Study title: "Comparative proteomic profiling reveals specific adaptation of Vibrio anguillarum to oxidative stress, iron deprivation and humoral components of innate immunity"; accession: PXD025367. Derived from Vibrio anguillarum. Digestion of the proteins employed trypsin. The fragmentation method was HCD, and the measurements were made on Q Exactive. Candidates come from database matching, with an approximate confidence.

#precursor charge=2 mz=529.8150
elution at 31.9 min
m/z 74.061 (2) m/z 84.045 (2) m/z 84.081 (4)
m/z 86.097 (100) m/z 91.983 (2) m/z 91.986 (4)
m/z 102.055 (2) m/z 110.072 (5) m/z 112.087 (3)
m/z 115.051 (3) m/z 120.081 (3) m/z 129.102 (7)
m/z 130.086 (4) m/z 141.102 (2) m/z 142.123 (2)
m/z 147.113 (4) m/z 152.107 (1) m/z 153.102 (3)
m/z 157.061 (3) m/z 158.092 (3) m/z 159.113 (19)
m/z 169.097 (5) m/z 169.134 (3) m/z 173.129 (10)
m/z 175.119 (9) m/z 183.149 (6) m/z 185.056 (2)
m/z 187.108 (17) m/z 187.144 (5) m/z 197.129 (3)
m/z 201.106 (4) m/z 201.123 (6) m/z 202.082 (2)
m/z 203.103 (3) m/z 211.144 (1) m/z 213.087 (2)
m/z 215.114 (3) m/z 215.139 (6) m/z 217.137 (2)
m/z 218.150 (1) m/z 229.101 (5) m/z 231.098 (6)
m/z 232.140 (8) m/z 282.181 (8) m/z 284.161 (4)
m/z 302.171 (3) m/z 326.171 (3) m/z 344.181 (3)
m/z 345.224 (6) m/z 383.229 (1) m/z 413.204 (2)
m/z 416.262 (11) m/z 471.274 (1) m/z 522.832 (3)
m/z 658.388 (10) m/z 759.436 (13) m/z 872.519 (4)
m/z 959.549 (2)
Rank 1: VSLTELALGR
Posterior probability: 0.99
Formula: C46H83N13O15
Precursor error: +2.2 ppm
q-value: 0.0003
Source protein: DNA-directed RNA polymerase subunit beta' (rpoC, A0A191W0Z3)
Taxon: Vibrio anguillarum
Residues the ladder does not order: E5-L6
Fragment annotation: imm T (74.061), imm E-H2O (84.045), imm L/I (86.097), imm E (102.055), imm R-NH3 (112.087), y1-NH3 (158.092), a2 (159.113), b2-H2O (169.097), internal-SL-CO (173.129), y1 (175.119), b2 (187.108), internal-LT-CO (187.144), internal-LT-H2O (197.129), internal-SL (201.123), internal-TE-CO (203.103), internal-TE-H2O (213.087), y2-NH3 (215.114), internal-LT (215.139), internal-TE (231.098), y2 (232.140), b3-H2O (282.181), internal-SLT-H2O (284.161), internal-SLT (302.171), internal-LTE-H2O (326.171), internal-LTE (344.181), y3 (345.224), b4-H2O (383.229), y4 (416.262), y9-H2O^2 (471.274), y6 (658.388), y7 (759.436), y8 (872.519), y9 (959.549)